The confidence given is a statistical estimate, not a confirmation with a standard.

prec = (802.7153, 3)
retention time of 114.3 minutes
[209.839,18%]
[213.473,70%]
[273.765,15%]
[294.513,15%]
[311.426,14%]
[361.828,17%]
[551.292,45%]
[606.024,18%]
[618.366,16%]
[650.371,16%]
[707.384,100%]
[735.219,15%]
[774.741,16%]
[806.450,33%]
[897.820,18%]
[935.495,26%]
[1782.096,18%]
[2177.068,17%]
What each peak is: 707.38 is y7, 551.29 is y5, 806.45 is y8, 935.50 is y9, 650.37 is y6
Proposed sequence: LVSSENFDDYMK(ac)EVGVGFATR
Assignment confidence: probable
Mods: acetylation on K12 | Formula: C106H160N26O36S | Precursor error: +1.3 ppm | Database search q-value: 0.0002 | Protein: Fatty acid-binding protein, adipocyte (Fabp4, P04117) | Position in protein: 11-31 | Species: Mus musculus | Residues whose order the peaks leave open: L1-K12, G17-R21

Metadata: This sample is of Mus musculus origin. Recorded for this sample: strain: 3T3-L1; material: differentiating adipocyte cells; extract: acetyl-lysine peptide immunoaffinity enrichment. Proteolysis: trypsin. The mass spectrometer used for acquisition was Q Exactive HF.